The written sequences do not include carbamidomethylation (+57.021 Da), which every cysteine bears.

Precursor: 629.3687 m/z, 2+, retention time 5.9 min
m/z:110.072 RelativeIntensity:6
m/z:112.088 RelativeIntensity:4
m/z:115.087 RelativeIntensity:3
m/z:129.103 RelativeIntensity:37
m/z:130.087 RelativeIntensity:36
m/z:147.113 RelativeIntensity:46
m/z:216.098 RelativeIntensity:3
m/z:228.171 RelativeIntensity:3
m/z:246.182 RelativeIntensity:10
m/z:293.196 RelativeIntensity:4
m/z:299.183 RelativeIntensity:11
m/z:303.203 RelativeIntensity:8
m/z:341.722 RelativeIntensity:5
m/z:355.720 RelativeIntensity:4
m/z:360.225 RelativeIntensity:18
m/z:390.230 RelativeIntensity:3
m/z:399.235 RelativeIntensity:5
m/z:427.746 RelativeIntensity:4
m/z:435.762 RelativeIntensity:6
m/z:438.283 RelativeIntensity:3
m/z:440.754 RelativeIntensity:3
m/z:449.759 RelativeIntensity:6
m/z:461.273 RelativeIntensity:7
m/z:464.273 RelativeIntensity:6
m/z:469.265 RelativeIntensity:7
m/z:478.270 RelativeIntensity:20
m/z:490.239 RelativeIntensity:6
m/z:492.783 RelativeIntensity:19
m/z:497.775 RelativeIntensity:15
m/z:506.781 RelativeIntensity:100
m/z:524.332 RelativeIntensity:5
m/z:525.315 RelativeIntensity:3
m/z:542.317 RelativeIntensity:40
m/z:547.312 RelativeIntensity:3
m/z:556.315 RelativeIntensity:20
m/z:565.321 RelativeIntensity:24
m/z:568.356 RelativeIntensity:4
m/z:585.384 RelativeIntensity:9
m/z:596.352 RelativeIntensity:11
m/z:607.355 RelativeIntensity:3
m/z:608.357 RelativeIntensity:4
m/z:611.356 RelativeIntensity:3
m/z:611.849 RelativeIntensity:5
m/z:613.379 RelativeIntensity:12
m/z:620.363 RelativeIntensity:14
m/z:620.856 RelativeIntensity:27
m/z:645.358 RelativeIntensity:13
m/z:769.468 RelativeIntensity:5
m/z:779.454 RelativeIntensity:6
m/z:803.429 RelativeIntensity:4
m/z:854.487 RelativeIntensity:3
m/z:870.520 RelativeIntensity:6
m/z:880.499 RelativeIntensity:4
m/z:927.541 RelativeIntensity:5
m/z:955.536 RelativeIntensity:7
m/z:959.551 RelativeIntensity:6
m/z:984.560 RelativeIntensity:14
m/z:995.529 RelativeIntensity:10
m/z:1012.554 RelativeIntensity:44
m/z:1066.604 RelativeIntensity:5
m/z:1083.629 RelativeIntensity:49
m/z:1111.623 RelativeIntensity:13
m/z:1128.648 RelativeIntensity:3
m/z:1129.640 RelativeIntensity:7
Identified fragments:
| m/z | ion |
|---|---|
| 112.088 | imm(R-NH3) |
| 115.087 | a(2) |
| 129.103 | y(1)-H2O |
| 130.087 | y(1)-NH3 |
| 147.113 | y(1) |
| 216.098 | int TGG |
| 228.171 | y(2)-H2O |
| 246.182 | y(2) |
| 299.183 | b(3) |
| 303.203 | y(3) |
| 355.720 | b(7)(2+) |
| 360.225 | y(4) |
| 390.230 | b(8)-H2O(2+) |
| 399.235 | b(8)(2+) |
| 438.283 | b(4)-NH3 |
| 440.754 | b(9)-H2O(2+) |
| 449.759 | b(9)(2+) |
| 461.273 | y(5) |
| 469.265 | b(10)-H2O(2+) |
| 478.270 | b(10)(2+) |
| 497.775 | b(11)-H2O(2+) |
| 506.781 | b(11)(2+) |
| 524.332 | b(5)-H2O |
| 525.315 | b(5)-NH3 |
| 547.312 | b(12)-H2O(2+) |
| 556.315 | b(12)(2+) |
| 585.384 | a(6) |
| 596.352 | b(6)-NH3 |
| 613.379 | b(6) |
| 620.363 | p-H2O(2+) |
| 620.856 | p-NH3(2+) |
| 645.358 | y(7) |
| 779.454 | b(8)-H2O |
| 803.429 | y(9) |
| 880.499 | b(9)-H2O |
| 927.541 | a(10) |
| 955.536 | b(10) |
| 959.551 | y(10) |
| 984.560 | a(11) |
| 995.529 | b(11)-NH3 |
| 1012.554 | b(11) |
| 1083.629 | a(12) |
| 1111.623 | b(12) |
Putative IDs:
1) AARK(me2)SAPSTGGVK 0.90
Chemical formula: C53H96N18O17; Error: +2.2 ppm; Share of listed intensity explained: 79%; Backbone bonds with an ion: 9 of 12

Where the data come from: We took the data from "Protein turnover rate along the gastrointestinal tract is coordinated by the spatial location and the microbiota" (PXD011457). The sample comes from Mus musculus. The sample: fraction: SAX fraction pH 11. Protease for the digest: trypsin. Peptide fragmentation: HCD.